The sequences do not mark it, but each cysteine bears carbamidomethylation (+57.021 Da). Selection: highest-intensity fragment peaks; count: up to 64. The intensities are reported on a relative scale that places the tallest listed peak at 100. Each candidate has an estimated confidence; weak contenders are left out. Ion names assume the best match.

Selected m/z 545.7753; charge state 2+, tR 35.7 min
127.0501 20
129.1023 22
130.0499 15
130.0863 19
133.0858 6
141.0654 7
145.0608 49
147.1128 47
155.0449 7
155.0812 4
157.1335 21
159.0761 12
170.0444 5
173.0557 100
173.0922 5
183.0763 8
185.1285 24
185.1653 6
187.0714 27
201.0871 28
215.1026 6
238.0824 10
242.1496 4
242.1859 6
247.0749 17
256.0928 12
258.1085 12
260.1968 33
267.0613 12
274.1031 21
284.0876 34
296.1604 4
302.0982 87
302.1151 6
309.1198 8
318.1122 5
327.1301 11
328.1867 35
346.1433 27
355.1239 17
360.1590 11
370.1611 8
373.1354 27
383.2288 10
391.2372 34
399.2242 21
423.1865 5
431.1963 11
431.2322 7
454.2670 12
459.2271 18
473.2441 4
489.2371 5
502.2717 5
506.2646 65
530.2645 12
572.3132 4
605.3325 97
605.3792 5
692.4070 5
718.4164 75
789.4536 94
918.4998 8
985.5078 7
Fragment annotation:
| m/z | ion |
|---|---|
| 147.1128 | y1 |
| 260.1968 | y2 |
| 391.2372 | y3 |
| 506.2646 | y4 |
| 605.3325 | y5 |
| 718.4164 | y6 |
| 789.4536 | y7 |
| 918.4998 | y8 |
| 173.0557 | b2 |
| 302.0982 | b3 |
| 373.1354 | b4 |
| 129.1023 | y1-H2O |
| 130.0863 | y1-NH3 |
| 242.1859 | y2-H2O |
| 489.2371 | y4-NH3 |
| 155.0449 | b2-H2O |
| 284.0876 | b3-H2O |
| 355.1239 | b4-H2O |
| 145.0608 | a2 |
| 274.1031 | a3 |
| 157.1335 | internal-AL-CO |
| 159.0761 | internal-GE-CO |
| 173.0922 | internal-EA-CO |
| 183.0763 | internal-EA-H2O |
| 185.1285 | internal-AL |
| 187.0714 | internal-GE |
| 201.0871 | internal-EA |
| 215.1026 | internal-VD |
| 247.0749 | internal-DM |
| 258.1085 | internal-GEA |
| 328.1867 | internal-LVD |
| 346.1433 | internal-VDM |
| 360.1590 | internal-DML |
| 399.2242 | internal-ALVD |
| 459.2271 | internal-LVDM |
Peptide matches:
1) DGEALVDMLK	99%
Modifications: none
Elemental formula: C46H79N11O17S
Measured neutral mass: 1089.536 Da

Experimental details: Digestion: trypsin. Instrument: Q Exactive.